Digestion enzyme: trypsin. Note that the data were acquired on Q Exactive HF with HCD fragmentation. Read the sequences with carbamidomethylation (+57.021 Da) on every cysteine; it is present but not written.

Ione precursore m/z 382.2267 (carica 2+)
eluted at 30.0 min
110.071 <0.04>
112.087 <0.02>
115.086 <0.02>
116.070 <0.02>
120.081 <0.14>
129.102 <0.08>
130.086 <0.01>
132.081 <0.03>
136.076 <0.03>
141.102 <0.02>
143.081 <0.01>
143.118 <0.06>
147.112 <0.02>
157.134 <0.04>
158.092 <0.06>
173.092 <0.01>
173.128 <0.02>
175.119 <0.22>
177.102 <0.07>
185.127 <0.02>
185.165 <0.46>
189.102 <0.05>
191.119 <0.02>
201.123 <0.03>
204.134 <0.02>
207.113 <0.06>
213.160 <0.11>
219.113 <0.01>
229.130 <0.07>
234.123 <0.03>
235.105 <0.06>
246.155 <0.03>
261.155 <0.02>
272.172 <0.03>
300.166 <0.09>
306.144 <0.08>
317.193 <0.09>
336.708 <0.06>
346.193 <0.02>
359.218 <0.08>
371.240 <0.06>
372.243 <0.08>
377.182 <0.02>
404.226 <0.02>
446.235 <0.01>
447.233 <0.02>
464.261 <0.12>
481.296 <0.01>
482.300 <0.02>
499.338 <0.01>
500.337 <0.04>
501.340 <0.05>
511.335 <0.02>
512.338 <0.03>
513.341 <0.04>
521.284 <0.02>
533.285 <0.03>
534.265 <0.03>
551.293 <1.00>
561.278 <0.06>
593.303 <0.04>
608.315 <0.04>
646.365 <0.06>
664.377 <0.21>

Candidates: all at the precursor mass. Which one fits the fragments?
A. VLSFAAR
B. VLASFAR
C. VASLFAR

VLSFAAR, option A.

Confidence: 99%
Explained peaks:
m/z 175.12: y1
m/z 246.16: y2
m/z 317.19: y3
m/z 464.26: y4
m/z 551.29: y5
m/z 664.38: y6
m/z 213.16: b2
m/z 158.09: y1-NH3
m/z 229.13: y2-NH3
m/z 300.17: y3-NH3
m/z 447.23: y4-NH3
m/z 533.29: y5-H2O
m/z 534.27: y5-NH3
m/z 646.37: y6-H2O
m/z 185.17: a2
m/z 115.09: AA-CO internal
m/z 143.08: AA internal
m/z 173.13: LS-CO internal
m/z 191.12: FA-CO internal
m/z 201.12: LS internal
m/z 207.11: SF-CO internal
m/z 219.11: FA internal
m/z 235.11: SF internal
m/z 306.14: SFA internal
m/z 377.18: SFAA internal
m/z 112.09: imm R-NH3
m/z 120.08: imm F